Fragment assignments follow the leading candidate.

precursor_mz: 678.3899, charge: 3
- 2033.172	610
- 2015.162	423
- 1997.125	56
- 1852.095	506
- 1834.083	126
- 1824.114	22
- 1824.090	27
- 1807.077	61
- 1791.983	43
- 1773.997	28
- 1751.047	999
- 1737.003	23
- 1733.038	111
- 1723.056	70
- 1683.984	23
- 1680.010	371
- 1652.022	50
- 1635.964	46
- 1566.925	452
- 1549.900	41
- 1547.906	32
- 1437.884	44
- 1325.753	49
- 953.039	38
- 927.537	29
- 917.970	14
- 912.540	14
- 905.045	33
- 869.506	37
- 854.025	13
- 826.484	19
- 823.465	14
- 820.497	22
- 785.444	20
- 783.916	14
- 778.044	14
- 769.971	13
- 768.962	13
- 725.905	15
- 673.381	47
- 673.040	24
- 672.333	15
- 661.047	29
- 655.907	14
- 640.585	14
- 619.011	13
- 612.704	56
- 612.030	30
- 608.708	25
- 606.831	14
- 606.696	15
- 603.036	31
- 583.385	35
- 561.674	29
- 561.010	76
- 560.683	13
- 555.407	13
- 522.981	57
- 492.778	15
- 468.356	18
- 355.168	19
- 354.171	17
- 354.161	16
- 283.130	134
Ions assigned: 283.130: y2, 354.171: y3, 725.905: y12++, 1791.983: y15, 953.039: y16++, 468.356: b4, 583.385: b5, 1437.884: b12, 1566.925: b13, 1680.010: b14, 1751.047: b15, 1852.095: b16, 1549.900: b13-NH3, 1733.038: b15-H2O, 1834.083: b16-H2O, 1652.022: a14, 1723.056: a15, 1824.090: a16, 2033.172: precursor
Call: KILLDVKTRLEQEIATY (prob. 90%)
Molecular formula: C92H157N23O28
Calculated mass: 2032.1568 Da
Error: -4.4 ppm
Intensity explained: 70%
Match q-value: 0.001
Precursor neutral mass: 2032.148 Da
Residues the ladder does not order: V6-Q12

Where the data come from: Species: Arabidopsis thaliana. The proteins had been digested by chymotrypsin.